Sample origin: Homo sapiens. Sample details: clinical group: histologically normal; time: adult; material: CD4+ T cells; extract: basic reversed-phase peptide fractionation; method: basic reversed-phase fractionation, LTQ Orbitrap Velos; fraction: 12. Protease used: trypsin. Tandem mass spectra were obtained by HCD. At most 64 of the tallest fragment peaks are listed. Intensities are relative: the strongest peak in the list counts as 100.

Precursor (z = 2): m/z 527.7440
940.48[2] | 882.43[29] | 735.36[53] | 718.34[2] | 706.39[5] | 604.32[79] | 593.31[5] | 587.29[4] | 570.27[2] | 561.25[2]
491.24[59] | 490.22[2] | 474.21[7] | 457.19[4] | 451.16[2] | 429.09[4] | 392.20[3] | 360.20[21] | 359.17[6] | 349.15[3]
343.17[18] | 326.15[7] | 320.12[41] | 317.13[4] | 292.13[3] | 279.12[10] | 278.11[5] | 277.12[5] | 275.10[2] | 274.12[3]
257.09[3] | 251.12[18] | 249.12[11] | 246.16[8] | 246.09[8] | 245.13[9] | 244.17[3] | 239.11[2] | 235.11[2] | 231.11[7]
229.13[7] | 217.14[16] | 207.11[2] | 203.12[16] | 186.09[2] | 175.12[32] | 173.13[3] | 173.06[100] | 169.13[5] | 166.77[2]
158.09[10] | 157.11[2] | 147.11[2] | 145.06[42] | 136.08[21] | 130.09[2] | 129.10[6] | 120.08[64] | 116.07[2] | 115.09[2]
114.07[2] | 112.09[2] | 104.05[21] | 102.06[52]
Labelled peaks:
| m/z | ion |
|---|---|
| 175.12 | y1 +R |
| 246.16 | y2 +A |
| 360.20 | y3 +N |
| 491.24 | y4 +M |
| 604.32 | y5 +L |
| 735.36 | y6 +M |
| 882.43 | y7 +F |
| 173.06 | b1 +(carb)-E |
| 320.12 | b2 +F |
| 451.16 | b3 +M |
| 157.11 | y1-H2O |
| 158.09 | y1-NH3 |
| 229.13 | y2-NH3 |
| 343.17 | y3-NH3 |
| 474.21 | y4-NH3 |
| 587.29 | y5-NH3 |
| 718.34 | y6-NH3 |
| 145.06 | a1 |
| 292.13 | a2 |
| 186.09 | NA internal |
| 217.14 | ML-CO internal |
| 245.13 | ML internal |
| 246.09 | MN internal |
| 251.12 | FM-CO internal |
| 279.12 | FM internal |
| 317.13 | MNA internal |
| 359.17 | LMN internal |
| 392.20 | FML internal |
| 490.22 | MLMN internal |
| 102.06 | imm E |
| 104.05 | imm M |
| 112.09 | imm R-NH3 |
| 120.08 | imm F |
Putative IDs:
#1 (carb)-EFMLMNAR - almost certain, 99%
Mods: carbamylation on the N-terminus
Molecular formula: C44H71N13O13S2
Mass error: -0.1 ppm
Intensity explained: 84%
Source protein: Plasminogen receptor (KT) (PLGRKT, Q9HBL7)
Position in protein: 18-25
Species: Homo sapiens
Neutral mass: 1053.473 Da